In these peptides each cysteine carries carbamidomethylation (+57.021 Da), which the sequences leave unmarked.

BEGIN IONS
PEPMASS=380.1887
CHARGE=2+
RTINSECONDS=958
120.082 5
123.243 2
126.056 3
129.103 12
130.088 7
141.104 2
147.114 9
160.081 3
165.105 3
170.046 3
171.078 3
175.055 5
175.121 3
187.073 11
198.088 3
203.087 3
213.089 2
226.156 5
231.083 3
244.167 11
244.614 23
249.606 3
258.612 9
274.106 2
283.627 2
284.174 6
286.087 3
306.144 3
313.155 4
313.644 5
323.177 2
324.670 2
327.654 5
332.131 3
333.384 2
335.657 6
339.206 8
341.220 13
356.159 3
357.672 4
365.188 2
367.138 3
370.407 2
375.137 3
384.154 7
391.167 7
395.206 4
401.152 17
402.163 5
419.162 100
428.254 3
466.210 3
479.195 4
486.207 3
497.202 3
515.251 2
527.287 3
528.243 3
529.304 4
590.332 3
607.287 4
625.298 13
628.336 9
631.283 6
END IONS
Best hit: M[+15.9949]T[-18.0106]TSPPK
Chance of being right: 0.85
Close rivals: none close
Mods: oxidation on M1 and dehydration on T2
Error: -0.6 ppm
Explained intensity: 47%
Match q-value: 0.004
Observed mass: 758.363 Da
Order not fixed by the main ion series: M1-T2
Fragment assignments: 129.103 y1-H2O; 130.088 y1-NH3; 147.114 y1; 203.087 a2; 226.156 y2-H2O; 231.083 b2; 244.167 y2; 332.131 b3; 341.220 y3; 391.167 a4; 401.152 b4-H2O; 419.162 b4; 428.254 y4; 529.304 y5

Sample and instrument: Enzyme: trypsin. Instrument and fragmentation method: Orbitrap Exploris 480, HCD.